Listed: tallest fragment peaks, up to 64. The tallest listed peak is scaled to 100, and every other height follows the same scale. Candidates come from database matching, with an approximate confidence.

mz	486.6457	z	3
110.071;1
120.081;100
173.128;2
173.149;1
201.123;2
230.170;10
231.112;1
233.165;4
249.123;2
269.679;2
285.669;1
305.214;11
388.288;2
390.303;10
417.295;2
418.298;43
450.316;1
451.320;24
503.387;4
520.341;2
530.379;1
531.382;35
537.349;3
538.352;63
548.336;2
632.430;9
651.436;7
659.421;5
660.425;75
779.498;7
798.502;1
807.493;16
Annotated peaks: 451.320 (y1 +K(tmtpro)), 538.352 (y2 +S), 269.679 (y2^2), 651.436 (y3 +L), 798.502 (y4 +F), 418.298 (b1 +(tmtpro)-L), 531.382 (b2 +I), 660.425 (b3 +E), 807.493 (b4 +F), 520.341 (y2-18), 390.303 (a1), 503.387 (a2), 632.430 (a3), 779.498 (a4), 173.128 (internal LS-28), 201.123 (internal LS), 120.081 (immonium F), 305.214 (cleaved tag)
Top hit: (tmtpro)-LIEFLSK(tmtpro) [0.99]
Mods: a TMTpro tag on the N-terminus and a TMTpro tag on K7
Theoretical neutral mass: 1456.9150 Da
Share of listed intensity explained: 92%
Cleavages seen: 6 of 6
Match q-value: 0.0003

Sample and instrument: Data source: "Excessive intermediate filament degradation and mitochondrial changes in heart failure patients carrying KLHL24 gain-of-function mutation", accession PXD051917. The analysed material came from Homo sapiens. The protease here was trypsin. The mass spectrometer used was Orbitrap Exploris 480, with HCD as the fragmentation method.